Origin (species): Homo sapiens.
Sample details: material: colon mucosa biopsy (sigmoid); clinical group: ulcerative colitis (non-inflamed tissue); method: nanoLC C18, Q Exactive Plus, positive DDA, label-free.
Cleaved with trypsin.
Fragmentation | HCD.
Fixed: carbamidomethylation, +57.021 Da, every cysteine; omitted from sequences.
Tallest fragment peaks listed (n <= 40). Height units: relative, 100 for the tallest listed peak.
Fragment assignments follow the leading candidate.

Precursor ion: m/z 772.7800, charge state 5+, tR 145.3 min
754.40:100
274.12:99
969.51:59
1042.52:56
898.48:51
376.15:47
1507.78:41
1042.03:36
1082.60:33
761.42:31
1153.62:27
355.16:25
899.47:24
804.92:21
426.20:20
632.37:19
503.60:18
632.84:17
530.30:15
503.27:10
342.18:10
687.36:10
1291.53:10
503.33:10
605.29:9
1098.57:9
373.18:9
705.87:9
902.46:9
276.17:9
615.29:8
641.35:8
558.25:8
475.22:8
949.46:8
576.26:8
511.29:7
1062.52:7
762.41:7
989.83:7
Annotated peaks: 276.17 y(2), 503.33 y(4), 632.37 y(5), 761.42 y(6), 898.48 y(7), 969.51 y(8), 1082.60 y(9), 1153.62 y(10), 641.35 y(11)²⁺, 705.87 y(12)²⁺, 1507.78 y(13), 754.40 y(13)²⁺, 503.27 y(13)³⁺, 804.92 y(14)²⁺, 1042.03 y(18)²⁺, 1098.57 y(19)²⁺, 274.12 b(2), 373.18 b(3), 615.29 b(5), 632.84 y(11)-NH3²⁺, 342.18 int. VNQ, 355.16 int. PEQ, 376.15 int. PYD, 426.20 int. PEQA, 475.22 int. PYDV, 576.26 int. PYDVT, 503.60 y(13)³⁺+i, 1042.52 y(18)²⁺+i
Match: SWVNQMESQTGEASKLPYDVTPEQALAHEEVKTR with an M+1 precursor - 85%
PTMs: none
Protein: Ras GTPase-activating-like protein IQGAP1 (IQGAP1, P46940)
Location: 1097-1130
Precursor neutral mass: 3858.864 Da (M+1 peak)
Order not shown by the fragments: S1-W2, N4-Q5, M6-K15, P17-V20, V31-K32, T33-R34